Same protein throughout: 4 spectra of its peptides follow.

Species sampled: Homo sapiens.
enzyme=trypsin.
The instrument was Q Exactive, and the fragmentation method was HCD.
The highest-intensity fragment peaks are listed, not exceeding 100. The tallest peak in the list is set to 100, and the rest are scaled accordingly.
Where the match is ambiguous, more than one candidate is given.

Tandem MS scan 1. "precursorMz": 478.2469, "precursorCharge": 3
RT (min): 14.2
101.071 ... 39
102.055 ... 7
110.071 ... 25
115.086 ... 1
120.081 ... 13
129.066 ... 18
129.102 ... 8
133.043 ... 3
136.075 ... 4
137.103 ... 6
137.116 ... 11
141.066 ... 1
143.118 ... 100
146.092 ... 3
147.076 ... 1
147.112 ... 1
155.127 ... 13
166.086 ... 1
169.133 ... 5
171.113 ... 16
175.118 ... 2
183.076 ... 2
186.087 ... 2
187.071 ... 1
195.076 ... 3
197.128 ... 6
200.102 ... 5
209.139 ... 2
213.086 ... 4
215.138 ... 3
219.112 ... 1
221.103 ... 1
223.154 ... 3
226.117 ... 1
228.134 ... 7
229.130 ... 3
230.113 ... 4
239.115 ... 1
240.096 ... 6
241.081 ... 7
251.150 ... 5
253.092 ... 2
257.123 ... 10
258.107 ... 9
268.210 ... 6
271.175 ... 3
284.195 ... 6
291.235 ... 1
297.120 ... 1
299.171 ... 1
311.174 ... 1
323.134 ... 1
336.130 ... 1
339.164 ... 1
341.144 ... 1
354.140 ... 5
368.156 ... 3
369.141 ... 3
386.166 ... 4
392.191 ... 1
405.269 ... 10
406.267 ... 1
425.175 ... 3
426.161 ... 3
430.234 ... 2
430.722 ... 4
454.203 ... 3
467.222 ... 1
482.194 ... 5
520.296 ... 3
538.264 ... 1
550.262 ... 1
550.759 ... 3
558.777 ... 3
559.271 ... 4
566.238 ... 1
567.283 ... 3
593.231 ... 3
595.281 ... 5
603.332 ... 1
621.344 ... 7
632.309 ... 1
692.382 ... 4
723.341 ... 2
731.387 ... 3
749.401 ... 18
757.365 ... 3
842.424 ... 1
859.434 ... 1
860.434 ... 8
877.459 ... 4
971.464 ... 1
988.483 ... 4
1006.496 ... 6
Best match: GLGAQEQGATDHIK(+8) (prob. 99%)
Assignments: 101.07 (imm Q); 102.06 (imm E); 110.07 (imm H); 129.07 (int. GA); 137.12 (y1-H2O); 143.12 (a2); 155.13 (y1); 171.11 (b2); 186.09 (int. QG); 200.10 (int. AQ); 223.15 (int. HI-CO); 228.13 (b3); 230.11 (int. GAT); 240.10 (int. QE-H2O); 251.15 (int. HI); 253.09 (int. DH); 257.12 (int. GAQ); 258.11 (int. QE); 268.21 (y2); 271.18 (a4); 299.17 (b4); 311.17 (y5++); 336.13 (int. TDH-H2O); 354.14 (int. TDH); 368.16 (int. QEQ-H2O); 386.17 (int. QEQ); 405.27 (y3); 425.18 (int. ATDH); 430.72 (y8-NH3++); 467.22 (int. TDHI); 520.30 (y4); 538.26 (b6-H2O); 558.78 (y10-H2O++); 559.27 (y10-NH3++); 603.33 (y5-H2O); 621.34 (y5); 692.38 (y6); 723.34 (b8-H2O); 731.39 (y7-H2O); 749.40 (y7); 860.43 (y8-NH3); 877.46 (y8); 1006.50 (y9)

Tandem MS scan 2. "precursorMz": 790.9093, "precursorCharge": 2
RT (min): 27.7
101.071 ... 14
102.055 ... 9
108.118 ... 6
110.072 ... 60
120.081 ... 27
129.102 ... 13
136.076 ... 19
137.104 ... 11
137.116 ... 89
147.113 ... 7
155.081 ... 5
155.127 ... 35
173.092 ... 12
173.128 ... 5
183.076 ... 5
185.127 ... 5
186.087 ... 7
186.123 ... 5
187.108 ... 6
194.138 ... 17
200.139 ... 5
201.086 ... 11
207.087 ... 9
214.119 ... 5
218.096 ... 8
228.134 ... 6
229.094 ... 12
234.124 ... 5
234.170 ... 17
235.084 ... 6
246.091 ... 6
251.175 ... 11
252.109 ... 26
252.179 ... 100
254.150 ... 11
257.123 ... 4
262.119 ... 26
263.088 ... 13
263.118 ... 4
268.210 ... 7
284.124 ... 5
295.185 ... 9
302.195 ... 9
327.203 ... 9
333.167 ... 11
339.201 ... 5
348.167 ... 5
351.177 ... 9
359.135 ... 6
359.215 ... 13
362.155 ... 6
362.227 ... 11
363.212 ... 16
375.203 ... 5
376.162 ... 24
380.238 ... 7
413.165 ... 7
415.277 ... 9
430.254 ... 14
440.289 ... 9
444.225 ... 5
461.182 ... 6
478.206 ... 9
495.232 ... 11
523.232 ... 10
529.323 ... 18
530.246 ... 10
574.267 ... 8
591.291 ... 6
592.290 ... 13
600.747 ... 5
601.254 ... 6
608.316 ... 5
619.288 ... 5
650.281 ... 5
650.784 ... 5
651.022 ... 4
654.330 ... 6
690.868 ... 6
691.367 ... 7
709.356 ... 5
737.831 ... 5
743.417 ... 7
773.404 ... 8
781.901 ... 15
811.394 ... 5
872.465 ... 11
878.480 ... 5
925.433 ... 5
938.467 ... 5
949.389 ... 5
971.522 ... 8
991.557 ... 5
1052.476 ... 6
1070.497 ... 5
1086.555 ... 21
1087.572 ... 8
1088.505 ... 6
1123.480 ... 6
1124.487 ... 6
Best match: EATGK(+8)DVESYLQPK(+8) (prob. 99%)
Assignments: 101.07 (imm Q); 102.06 (a1); 136.08 (imm Y); 137.12 (y1-H2O); 155.13 (y1); 173.09 (a2); 183.08 (b2-H2O); 201.09 (b2); 234.17 (y2-H2O); 252.18 (y2); 284.12 (b3-H2O); 295.19 (int. TGK(+8)); 339.20 (int. LQP); 362.23 (y3-H2O); 363.21 (y3-NH3); 380.24 (y3); 690.87 (y12++); 691.37 (y12++ isotope); 709.36 (b7); 743.42 (y6); 781.90 (prec-H2O++); 872.47 (y7); 925.43 (b9); 971.52 (y8); 1070.50 (b10-H2O); 1086.56 (y9); 1088.51 (b10)

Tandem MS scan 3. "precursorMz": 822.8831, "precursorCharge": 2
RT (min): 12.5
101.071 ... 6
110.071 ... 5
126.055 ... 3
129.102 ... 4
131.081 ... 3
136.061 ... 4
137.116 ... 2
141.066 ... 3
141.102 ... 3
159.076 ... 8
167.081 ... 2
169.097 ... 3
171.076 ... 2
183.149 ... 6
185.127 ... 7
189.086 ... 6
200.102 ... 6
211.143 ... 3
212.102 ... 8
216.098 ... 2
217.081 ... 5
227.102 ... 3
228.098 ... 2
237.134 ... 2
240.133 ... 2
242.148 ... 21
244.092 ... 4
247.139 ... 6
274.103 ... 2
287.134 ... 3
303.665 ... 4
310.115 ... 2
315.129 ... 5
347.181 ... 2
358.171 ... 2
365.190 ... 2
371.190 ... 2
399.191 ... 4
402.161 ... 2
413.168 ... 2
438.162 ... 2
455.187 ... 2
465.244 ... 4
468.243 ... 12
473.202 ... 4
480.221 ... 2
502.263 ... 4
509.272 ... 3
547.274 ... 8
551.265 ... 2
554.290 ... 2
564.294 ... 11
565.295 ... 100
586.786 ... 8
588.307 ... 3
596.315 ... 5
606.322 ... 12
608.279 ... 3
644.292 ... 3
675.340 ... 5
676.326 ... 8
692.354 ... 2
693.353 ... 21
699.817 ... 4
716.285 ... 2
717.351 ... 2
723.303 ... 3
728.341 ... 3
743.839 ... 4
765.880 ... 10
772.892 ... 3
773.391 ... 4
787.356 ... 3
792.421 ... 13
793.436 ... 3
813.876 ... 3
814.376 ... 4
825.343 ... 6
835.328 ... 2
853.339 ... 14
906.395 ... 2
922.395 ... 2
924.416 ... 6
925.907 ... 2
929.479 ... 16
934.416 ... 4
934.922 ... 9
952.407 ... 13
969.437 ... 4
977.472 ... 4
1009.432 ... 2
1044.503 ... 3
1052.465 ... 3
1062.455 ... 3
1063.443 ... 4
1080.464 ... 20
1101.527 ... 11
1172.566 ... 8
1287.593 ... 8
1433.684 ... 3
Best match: ASAQDAGDHVQPPEGR(+10) (prob. 99%)
Assignments: 101.07 (imm Q); 110.07 (imm H); 131.08 (a2); 141.07 (b2-H2O); 159.08 (b2); 185.13 (y1); 200.10 (int. AQ); 212.10 (b3-H2O); 216.10 (int. QD-CO); 227.10 (int. PE); 237.13 (int. HV); 242.15 (y2); 244.09 (int. QD); 287.13 (int. SAQ); 310.12 (int. GDH); 315.13 (int. AQD); 358.17 (b4); 365.19 (int. HVQ); 371.19 (y3); 402.16 (int. SAQD); 455.19 (b5-H2O); 465.24 (y8++); 468.24 (y4); 473.20 (b5); 480.22 (int. DHVQ); 551.27 (y10++); 565.30 (y5); 586.79 (y11++); 644.29 (y12++); 675.34 (y6-H2O); 676.33 (y6-NH3); 693.35 (y6); 699.82 (y13-NH3++); 716.29 (b8); 743.84 (y14++); 787.36 (y15++); 792.42 (y7); 813.88 (prec-H2O++); 814.38 (prec-NH3++); 825.34 (a9); 835.33 (b9-H2O); 853.34 (b9); 924.42 (a10); 929.48 (y8); 952.41 (b10); 1044.50 (y9); 1062.46 (b11-H2O); 1063.44 (b11-NH3); 1080.46 (b11); 1101.53 (y10); 1172.57 (y11); 1287.59 (y12)

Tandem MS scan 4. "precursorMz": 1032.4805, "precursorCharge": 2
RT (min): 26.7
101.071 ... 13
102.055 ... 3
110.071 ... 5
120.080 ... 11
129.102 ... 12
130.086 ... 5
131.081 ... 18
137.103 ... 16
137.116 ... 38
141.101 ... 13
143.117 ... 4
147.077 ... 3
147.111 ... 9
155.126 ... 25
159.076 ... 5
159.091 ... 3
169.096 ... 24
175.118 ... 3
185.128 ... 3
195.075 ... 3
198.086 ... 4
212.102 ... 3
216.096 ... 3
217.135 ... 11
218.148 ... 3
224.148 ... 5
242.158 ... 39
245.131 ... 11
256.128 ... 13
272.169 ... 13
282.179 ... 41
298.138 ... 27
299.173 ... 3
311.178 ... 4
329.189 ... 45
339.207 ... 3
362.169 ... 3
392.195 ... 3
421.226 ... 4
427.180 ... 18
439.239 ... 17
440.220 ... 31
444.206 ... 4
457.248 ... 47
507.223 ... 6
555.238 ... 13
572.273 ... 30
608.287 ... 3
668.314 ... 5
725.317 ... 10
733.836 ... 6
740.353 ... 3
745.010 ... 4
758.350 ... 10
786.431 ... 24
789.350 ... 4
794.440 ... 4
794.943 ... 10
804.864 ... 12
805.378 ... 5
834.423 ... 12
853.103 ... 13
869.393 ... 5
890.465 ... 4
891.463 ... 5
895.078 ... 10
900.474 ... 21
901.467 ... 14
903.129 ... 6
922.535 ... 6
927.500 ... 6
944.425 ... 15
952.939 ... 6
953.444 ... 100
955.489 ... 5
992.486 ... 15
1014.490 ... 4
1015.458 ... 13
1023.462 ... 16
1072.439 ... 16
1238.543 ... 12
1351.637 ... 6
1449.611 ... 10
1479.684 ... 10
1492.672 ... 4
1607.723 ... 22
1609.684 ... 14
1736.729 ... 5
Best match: SAPAEEQLR(+10)GPC(cam)WDQSSK(+8) (prob. 99%)
Assignments: 101.07 (imm Q); 102.06 (imm E); 131.08 (a2); 137.12 (y1-H2O); 141.10 (int. AP-CO); 155.13 (y1); 159.08 (b2); 159.09 (imm W); 169.10 (int. AP); 198.09 (int. QS-H2O); 216.10 (int. QS); 224.15 (y2-H2O); 242.16 (y2); 256.13 (b3); 298.14 (int. PAE); 311.18 (y3-H2O); 329.19 (y3); 427.18 (int. PAEE); 439.24 (y4-H2O); 440.22 (y4-NH3); 457.25 (y4); 555.24 (y5-NH3); 572.27 (y5); 740.35 (y12++); 758.35 (y6); 804.86 (y13++); 869.39 (y14++); 944.43 (y16-H2O++); 953.44 (y16++); 992.49 (b9); 1023.46 (prec-H2O++); 1072.44 (y9); 1351.64 (y11); 1479.68 (y12); 1492.67 (b13); 1607.72 (b14)

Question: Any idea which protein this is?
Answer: PIN2/TERF1-interacting telomerase inhibitor 1 (PINX1, Q96BK5).

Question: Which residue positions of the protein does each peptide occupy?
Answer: GLGAQEQGATDHIK (44-57), EATGKDVESYLQPK (218-231), SAPAEEQLRGPCWDQSSK (254-271), ASAQDAGDHVQPPEGR (272-287).

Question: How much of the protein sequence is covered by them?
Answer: The protein has 328 residues and they cover 62 of them (19%).